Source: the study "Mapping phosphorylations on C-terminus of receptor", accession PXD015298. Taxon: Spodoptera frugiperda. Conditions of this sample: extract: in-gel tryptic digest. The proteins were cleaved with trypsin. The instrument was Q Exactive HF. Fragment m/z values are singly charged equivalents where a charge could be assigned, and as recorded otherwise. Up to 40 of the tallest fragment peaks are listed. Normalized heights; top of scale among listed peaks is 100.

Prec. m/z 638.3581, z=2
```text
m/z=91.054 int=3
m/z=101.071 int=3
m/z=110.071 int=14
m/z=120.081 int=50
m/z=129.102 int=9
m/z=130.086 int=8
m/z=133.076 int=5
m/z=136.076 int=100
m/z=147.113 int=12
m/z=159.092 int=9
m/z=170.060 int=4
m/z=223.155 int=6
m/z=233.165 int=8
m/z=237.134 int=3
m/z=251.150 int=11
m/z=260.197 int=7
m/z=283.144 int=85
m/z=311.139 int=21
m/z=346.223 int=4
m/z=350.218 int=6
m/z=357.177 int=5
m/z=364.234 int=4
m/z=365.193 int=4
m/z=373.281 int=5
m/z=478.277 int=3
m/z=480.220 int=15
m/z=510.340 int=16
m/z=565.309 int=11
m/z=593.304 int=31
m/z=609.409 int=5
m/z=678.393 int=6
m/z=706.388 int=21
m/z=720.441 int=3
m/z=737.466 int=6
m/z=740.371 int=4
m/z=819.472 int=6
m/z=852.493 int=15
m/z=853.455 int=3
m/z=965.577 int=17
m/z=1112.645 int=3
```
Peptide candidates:
  YFLDQVHIIK (99%)
Mods: none
Observed mass: 1274.702 Da
Order not shown by the fragments: none
Fragment assignments:
Imm-Y: 136.076
a2: 283.144
Imm-F: 120.081
b2: 311.139
y8: 965.577
y4: 510.340
internal-DQVH: 480.220
y7: 852.493
Imm-H: 110.071
y1: 147.113
b9^2: 565.309
internal-HI: 251.150
y1-18: 129.102
y1-17: 130.086
y2: 260.197
internal-HI-28: 223.155
y6: 737.466
internal-VHI: 350.218
internal-LDQ: 357.177
y5: 609.409
y3: 373.281
internal-HII: 364.234
internal-QVH: 365.193
internal-VH: 237.134
Imm-Q: 101.071
y9: 1112.645
internal-QVHI: 478.277
y6-17: 720.441